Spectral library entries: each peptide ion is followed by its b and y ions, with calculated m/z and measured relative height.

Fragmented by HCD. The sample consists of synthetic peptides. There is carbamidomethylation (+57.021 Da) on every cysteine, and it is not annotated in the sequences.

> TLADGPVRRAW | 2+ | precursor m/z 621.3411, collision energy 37
205.097	5	y1
215.139	14	b2
276.134	2	y2
286.176	1	b3
401.203	1	b4
421.243	100	y7++
432.235	3	y3
483.778	3	b9++
514.275	1	y9++
519.296	1	b10++
841.479	2	y7
1027.543	1	y9

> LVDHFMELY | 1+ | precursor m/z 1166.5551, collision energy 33
465.246	59	b4
612.314	100	b5
743.354	43	b6
839.376	13	y6
872.397	83	b7
954.403	6	y7
985.481	32	b8

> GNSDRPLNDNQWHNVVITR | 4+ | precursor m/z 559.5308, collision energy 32
172.072	30	b2
175.119	13	y1
195.129	1	y3++
259.104	3	b3
276.167	12	y2
314.146	1	b6++
389.251	42	y3
419.748	25	y7++
427.709	1	b8++
485.223	2	b9++
488.319	36	y4
512.231	2	b13+++
512.788	21	y8++
530.232	3	b5
569.297	6	y14+++
576.817	4	y9++
587.388	18	y5
621.331	18	y15+++
633.839	21	y10++
659.673	20	y16+++
688.684	100	y17+++
691.352	20	y11++
701.430	46	y6
726.698	1	y18+++
740.369	14	b7
748.374	17	y12++
804.916	2	y13++
824.864	1	b14++
838.489	29	y7
853.442	3	y14++
874.398	1	b15++
1024.569	8	y8

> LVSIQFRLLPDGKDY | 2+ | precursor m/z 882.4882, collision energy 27
182.081	2	y1
213.160	19	b2
297.108	4	y2
300.192	13	b3
413.276	1	b4
425.203	6	y3
482.225	30	y4
535.840	1	b9++
541.334	2	b5
597.251	4	y5
688.403	1	b6
694.304	87	y6
732.896	6	y12++
734.438	4	b13++
776.412	38	y13++
791.951	57	b14++
807.388	7	y7
825.946	9	y14++
844.504	7	b7
920.472	3	y8
957.588	11	b8
1070.672	100	b9
1076.573	4	y9
1167.725	1	b10
1223.642	10	y10
1282.752	19	b11
1339.773	5	b12
1351.700	10	y11
1464.785	2	y12
1467.868	1	b13
1551.817	10	y13

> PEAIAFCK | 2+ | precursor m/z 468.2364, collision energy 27
147.113	21	y1
227.103	65	b2
298.140	38	b3
307.143	26	y2
411.224	11	b4
454.212	18	y3
482.261	8	b5
525.249	40	y4
629.329	7	b6
638.333	27	y5
709.370	100	y6
838.413	57	y7

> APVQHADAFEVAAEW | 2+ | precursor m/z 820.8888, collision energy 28
169.097	3	b2
205.097	44	y1
268.166	2	b3
334.140	18	y2
360.177	2	b7++
395.696	1	b8++
396.224	3	b4
405.177	7	y3
469.230	5	b9++
476.214	7	y4
533.283	8	b5
533.751	97	b10++
575.282	3	y5
583.285	100	b11++
604.320	7	b6
618.804	61	b12++
654.323	11	b13++
718.844	4	b14++
719.347	13	b7
790.384	15	b8
937.453	18	b9
1066.495	52	b10
1165.564	42	b11
1236.601	34	b12
1307.638	34	b13
1436.680	12	b14

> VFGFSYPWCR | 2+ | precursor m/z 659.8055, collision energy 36
175.119	18	y1
247.144	27	b2
304.166	27	b3
335.150	5	y2
391.176	2	y5++
521.229	5	y3
618.282	82	y4
781.345	29	y5
868.377	57	y6
1015.445	14	y7
1072.467	100	y8
1219.535	12	y9

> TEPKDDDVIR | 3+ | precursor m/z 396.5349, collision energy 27
175.119	7	y1
194.139	1	y3++
231.098	21	b2
288.203	9	y2
387.271	11	y3
430.727	20	y7++
479.254	100	y8++
502.298	8	y4
543.775	1	y9++
617.325	9	y5
732.352	47	y6
801.326	1	b7
860.447	15	y7

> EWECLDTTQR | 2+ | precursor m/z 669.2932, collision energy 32
175.119	18	y1
303.178	11	y2
316.129	15	b2
367.196	1	y6++
404.225	21	y3
445.172	4	b3
447.211	3	y7++
505.273	71	y4
605.202	1	b4
620.300	100	y5
733.384	62	y6
893.415	89	y7
934.361	1	b7
1022.457	78	y8
1208.536	1	y9

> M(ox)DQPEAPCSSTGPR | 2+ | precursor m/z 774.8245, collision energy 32
175.119	1	y1
263.070	16	b2
272.172	1	y2
329.193	3	y3
391.128	40	b3
430.241	2	y4
431.198	6	y8++
466.716	2	y9++
488.181	1	b4
517.273	3	y5
579.764	7	y11++
604.305	4	y6
617.224	2	b5
688.261	2	b6
764.336	3	y7
861.388	65	y8
932.425	24	y9
1061.468	7	y10
1158.521	100	y11
1286.579	2	y12
1401.606	1	y13

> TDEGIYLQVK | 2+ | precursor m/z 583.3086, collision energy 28
147.113	10	y1
217.082	79	b2
246.181	12	y2
325.697	2	y5++
346.124	17	b3
374.240	16	y3
382.239	1	y6++
403.146	23	b4
475.271	2	y8++
487.324	28	y4
516.230	8	b5
532.785	1	y9++
650.387	100	y5
679.293	3	b6
763.471	18	y6
792.377	1	b7
820.493	70	y7
920.436	1	b8
949.535	58	y8
1019.504	1	b9
1064.562	11	y9

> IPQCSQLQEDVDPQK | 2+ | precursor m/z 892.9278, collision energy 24
147.113	3	y1
211.144	4	b2
275.171	2	y2
339.203	4	b3
372.224	73	y3
487.251	11	y4
499.233	6	b4
586.265	3	b5
586.320	11	y5
701.346	6	y6
714.324	6	b6
723.830	1	y12++
787.859	11	y13++
827.408	8	b7
830.389	7	y7
836.386	100	y14++
955.467	5	b8
958.448	10	y8
1071.532	8	y9
1084.509	4	b9
1199.536	9	b10
1286.622	9	y11
1298.604	8	b11
1413.631	40	b12
1446.653	10	y12
1574.712	6	y13
1638.743	2	b14
1671.764	1	y14

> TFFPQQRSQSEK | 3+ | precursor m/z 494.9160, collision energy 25
147.113	1	y1
249.123	17	b2
276.155	1	y2
363.187	1	y3
367.693	1	y6++
396.192	2	b3
431.723	1	y7++
491.246	1	y4
495.752	2	y8++
496.751	1	b8++
544.278	52	y9++
578.278	1	y5
617.812	100	y10++
621.303	1	b5
691.347	9	y11++
734.379	1	y6
862.438	1	y7
990.496	1	y8
1087.549	1	y9

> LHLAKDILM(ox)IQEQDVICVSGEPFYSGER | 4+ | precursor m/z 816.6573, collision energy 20
175.119	8	y1
251.150	6	b2
361.183	5	y3
428.203	62	y7++
448.215	10	y4
555.627	10	b14+++
564.751	4	y10++
588.650	14	b15+++
611.278	10	y5
614.286	5	y11++
626.345	8	b16+++
646.873	5	b11++
679.688	14	b17+++
694.301	10	y12++
711.395	7	b12++
741.722	9	b19+++
758.347	9	y6
760.729	21	b20+++
832.937	41	b14++
855.400	100	y7
882.472	60	b15++
939.014	40	b16++
984.442	17	y8
1019.029	24	b17++
1030.503	5	b27+++
1041.464	37	y9
1068.563	16	b18++
1112.079	8	b19++
1128.496	43	y10
1164.681	8	b10
1205.111	18	b21++
1227.564	11	y11
1387.595	8	y12